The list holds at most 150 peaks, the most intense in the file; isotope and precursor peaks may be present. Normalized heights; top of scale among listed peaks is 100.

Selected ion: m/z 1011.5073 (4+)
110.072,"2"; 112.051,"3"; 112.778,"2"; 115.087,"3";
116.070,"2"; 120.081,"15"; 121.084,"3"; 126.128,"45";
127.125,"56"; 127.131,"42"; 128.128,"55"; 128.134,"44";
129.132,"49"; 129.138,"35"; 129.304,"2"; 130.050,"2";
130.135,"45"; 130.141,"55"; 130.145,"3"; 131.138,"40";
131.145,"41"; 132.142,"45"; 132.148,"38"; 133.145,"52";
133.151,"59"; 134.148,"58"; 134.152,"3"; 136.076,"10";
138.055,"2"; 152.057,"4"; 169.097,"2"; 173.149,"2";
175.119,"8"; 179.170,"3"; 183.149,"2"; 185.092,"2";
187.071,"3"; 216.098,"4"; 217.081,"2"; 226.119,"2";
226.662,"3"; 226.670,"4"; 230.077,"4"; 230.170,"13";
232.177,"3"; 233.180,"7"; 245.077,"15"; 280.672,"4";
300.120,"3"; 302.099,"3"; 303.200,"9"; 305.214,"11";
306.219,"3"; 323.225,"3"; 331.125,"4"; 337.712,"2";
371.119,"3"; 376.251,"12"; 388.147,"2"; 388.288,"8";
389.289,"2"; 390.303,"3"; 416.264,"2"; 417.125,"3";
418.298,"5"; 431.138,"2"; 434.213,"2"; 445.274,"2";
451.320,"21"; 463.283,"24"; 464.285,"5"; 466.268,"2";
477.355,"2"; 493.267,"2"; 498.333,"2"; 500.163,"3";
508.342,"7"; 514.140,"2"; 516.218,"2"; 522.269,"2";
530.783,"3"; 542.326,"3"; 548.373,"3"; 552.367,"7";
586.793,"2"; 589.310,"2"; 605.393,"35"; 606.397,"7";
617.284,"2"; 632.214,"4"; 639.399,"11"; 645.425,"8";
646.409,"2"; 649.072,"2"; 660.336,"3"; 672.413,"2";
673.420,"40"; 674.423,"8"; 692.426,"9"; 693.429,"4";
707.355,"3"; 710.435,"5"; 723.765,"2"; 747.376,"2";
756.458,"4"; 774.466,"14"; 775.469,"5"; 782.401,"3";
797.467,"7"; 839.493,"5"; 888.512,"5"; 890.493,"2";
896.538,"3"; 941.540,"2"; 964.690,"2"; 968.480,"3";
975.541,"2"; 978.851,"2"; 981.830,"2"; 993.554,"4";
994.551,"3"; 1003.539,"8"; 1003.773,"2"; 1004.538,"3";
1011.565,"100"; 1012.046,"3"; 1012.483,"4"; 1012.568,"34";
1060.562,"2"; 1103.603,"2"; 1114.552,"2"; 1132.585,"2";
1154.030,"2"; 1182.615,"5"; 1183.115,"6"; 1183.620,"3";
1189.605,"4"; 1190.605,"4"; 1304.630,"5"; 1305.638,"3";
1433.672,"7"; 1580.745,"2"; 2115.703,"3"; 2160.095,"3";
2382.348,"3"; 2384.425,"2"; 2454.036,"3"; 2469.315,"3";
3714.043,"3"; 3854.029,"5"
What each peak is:
F immonium	120.08
F immonium iso1	121.08
tag reporter	126.13
tag reporter	127.13
tag reporter	127.13
tag reporter	128.13
tag reporter	128.13
tag reporter	129.13
tag reporter	129.14
tag reporter	130.14
tag reporter	130.14
tag reporter	130.15
tag reporter	131.14
tag reporter	131.15
tag reporter	132.14
tag reporter	132.15
tag reporter	133.15
tag reporter	133.15
tag reporter	134.15
tag reporter	134.15
Y immonium	136.08
int(SP)	185.09
int(GE)	187.07
int(TN)	216.10
int(ED-CO)	217.08
int(ND)	230.08
int(ED)	245.08
int(PSD)	300.12
int(DGE)	302.10
y3^2	303.20
whole tag	305.21
whole tag iso1	306.22
int(TND)	331.13
y4-H2O^2	337.71
b1	376.25
int(TNDG)	388.15
int(DGED)	417.13
int(GEDE)	431.14
b2-H2O	445.27
y1	451.32
b2	463.28
b2 iso1	464.29
y2	508.34
b3-H2O	542.33
y3	605.39
y3 iso1	606.40
a4	645.43
b4	673.42
b4 iso1	674.42
y4	692.43
y4 iso1	693.43
b5-H2O	756.46
b5	774.47
b5 iso1	775.47
y5	839.49
b6	888.51
y10^2	890.49
a7	975.54
b7	1003.54
b7 iso1	1004.54
b8	1060.56
y7	1103.60
y16^2	1182.62
y16^2 iso1	1183.12
y16^2 iso2	1183.62
b9	1189.61
b9 iso1	1190.61
b10	1304.63
b10 iso1	1305.64
b11	1433.67
b12	1580.75
What it could be:
1) (+304.21)-ASPITNDGEDEFVPSDGLDK(+304.21)DEYTFSPGK(+304.21) - near certain, 99%
Mods: a TMTpro tag on the N-terminus, a TMTpro tag on K20 and a TMTpro tag on K29; Chemical formula: C160[13C]21H275N35[15N]6O62; Monoisotopic mass: 4042.0153 Da; Error: -3.8 ppm; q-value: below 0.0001; Taxon: Homo sapiens; Observed mass: 4042.000 Da

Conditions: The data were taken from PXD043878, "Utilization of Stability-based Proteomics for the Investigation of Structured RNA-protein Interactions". The sample was sourced from Homo sapiens. Enzyme used for proteolysis: trypsin. Spectra were recorded on Orbitrap Exploris 480 using HCD fragmentation.